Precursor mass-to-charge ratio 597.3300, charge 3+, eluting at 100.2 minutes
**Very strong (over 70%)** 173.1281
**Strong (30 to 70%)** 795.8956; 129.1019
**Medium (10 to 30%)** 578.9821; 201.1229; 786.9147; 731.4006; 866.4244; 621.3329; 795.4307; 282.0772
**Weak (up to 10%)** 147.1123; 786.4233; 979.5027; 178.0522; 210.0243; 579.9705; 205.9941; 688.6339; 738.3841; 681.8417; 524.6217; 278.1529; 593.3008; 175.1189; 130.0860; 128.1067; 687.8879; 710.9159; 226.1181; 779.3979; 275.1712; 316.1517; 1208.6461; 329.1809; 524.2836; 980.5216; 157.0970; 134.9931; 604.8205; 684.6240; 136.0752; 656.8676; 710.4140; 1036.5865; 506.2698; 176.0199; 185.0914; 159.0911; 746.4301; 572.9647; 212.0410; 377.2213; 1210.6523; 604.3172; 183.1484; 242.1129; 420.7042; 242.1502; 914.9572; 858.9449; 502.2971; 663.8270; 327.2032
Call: SIQSGPLKISSVSEVMK
Match confidence: confident, 99%
Precursor error: +1.5 ppm
Explained intensity: 52%
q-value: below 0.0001
From protein: MICOS complex subunit MIC60 (IMMT, Q16891)
Neutral mass: 1788.968 Da
Fragment ions:
  129.1019 y1-H2O
  130.0860 y1-NH3
  147.1123 y1
  173.1281 a2
  201.1229 b2
  242.1129 int(SGP)
  242.1502 int(IQ)
  278.1529 y2
  316.1517 int(VSE)
  329.1809 b3
  377.2213 y3
  506.2698 y4
  593.3008 y5
  687.8879 y13++
  731.4006 y14++
  779.3979 y7
  786.4233 y15-H2O++
  786.9147 y15-NH3++
  795.4307 y15++
  866.4244 y8
  979.5027 y9

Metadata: The study covers Homo sapiens and Mus musculus. enzyme=trypsin. Recorded on Q Exactive.